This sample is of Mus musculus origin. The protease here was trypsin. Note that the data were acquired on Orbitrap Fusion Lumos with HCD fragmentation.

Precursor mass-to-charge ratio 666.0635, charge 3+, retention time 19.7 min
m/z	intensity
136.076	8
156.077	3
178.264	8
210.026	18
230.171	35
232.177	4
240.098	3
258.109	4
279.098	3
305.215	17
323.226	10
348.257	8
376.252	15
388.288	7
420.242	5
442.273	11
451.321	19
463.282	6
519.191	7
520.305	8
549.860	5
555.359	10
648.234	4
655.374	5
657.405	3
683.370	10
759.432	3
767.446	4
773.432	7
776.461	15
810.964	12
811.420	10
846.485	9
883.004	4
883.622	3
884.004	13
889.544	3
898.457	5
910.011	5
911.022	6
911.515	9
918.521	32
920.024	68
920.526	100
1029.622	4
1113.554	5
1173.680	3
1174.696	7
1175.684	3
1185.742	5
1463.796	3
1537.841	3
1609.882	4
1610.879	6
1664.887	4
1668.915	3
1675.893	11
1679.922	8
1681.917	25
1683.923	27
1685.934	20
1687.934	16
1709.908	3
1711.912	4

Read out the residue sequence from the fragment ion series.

The precursor's neutral mass is 1995.169 Da, given m/z 666.0635 and charge 3+.

y ions, from the C-terminus, starting at water plus a proton (19.018):
y1 451.321: +432.303 = K(+304.21)
y2 883.622: +432.301 = K(+304.21)
y ion 1185.742: +302.120 = an open gap
MH+ - last y ion: 810.43 = an open gap

b ladder (N-terminus first), start = proton (1.007):
b1 376.252: +375.245 = A with the terminal +304.21
b2 463.282: +87.030 = S
b3 520.305: +57.023 = G
b4 683.370: +163.065 = Y
b5 811.420: +128.050 = Q
b6 898.457: +87.037 = S
b8 1113.554: +215.097 = a gap that fits N + T, or Q + S (order open)
Subtracting water and the last b ion from MH+: 864.61 = maybe K(+304.21) + K(+304.21)

From these steps alone: (tmtpro)-ASGYQS<215.097>K(tmtpro)K(tmtpro).

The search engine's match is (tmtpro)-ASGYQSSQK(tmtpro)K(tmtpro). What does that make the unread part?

215.097: SQ, 215.091 by calculation
Calculated mass 1995.157 Da; observed 1995.169 Da.

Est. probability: 0.99
Annotation: 451.321 y1, 305.215 whole tag, 376.252 b1, 810.964 y9^2+, 811.420 b5, 683.370 b4, 136.076 immonium Y, 520.305 b3, 348.257 a1, 773.432 b9^2+, 463.282 b2, 549.860 y4^2+, 898.457 b6, 1185.742 y5, 655.374 a4, 1113.554 b8, 767.446 y8^2+, 883.622 y2, 657.405 y6^2+